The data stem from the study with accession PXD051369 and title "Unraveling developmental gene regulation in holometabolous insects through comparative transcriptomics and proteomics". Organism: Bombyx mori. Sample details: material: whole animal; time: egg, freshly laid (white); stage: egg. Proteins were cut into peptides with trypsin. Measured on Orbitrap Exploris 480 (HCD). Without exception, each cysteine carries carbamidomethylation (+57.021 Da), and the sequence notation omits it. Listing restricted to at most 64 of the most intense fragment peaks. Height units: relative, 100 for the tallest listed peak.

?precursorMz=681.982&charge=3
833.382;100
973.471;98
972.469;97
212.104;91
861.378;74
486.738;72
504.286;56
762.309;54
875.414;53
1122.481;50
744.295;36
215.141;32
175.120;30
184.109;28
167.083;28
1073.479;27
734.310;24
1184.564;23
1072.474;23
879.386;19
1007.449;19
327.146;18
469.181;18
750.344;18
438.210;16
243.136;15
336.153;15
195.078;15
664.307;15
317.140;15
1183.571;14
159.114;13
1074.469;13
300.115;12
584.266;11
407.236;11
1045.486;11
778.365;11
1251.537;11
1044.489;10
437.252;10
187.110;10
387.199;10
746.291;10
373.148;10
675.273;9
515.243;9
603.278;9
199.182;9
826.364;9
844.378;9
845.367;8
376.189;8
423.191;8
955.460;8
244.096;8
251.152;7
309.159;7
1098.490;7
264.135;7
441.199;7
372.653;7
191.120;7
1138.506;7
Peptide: CRPTCSVPNPPNCPPYK, probability 0.99
PTMs: only the fixed ones; Share of listed intensity explained: 56%; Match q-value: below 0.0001; Neutral mass: 2042.924 Da; Order not fixed by the main ion series: C1-R2, P3-T4, P8-N9, N12-C13, P15-K17
Fragment ions:
| m/z | ion |
|---|---|
| 833.382 | a7 |
| 973.471 | y8 13C |
| 972.469 | y8 |
| 861.378 | b7 |
| 486.738 | y8^2 |
| 504.286 | y4 |
| 762.309 | b6 |
| 875.414 | y7 |
| 744.295 | b6-18 |
| 1073.479 | b9 13C |
| 734.310 | a6 |
| 1072.474 | b9 |
| 438.210 | y7^2 |
| 317.140 | b2 |
| 1183.571 | y10 |
| 300.115 | b2-17 |
| 407.236 | y3 |
| 778.365 | y6 |
| 373.148 | b6-17^2 |
| 675.273 | b5 |
| 515.243 | b4 |
| 309.159 | internal PNP |
| 372.653 | b6-18^2 |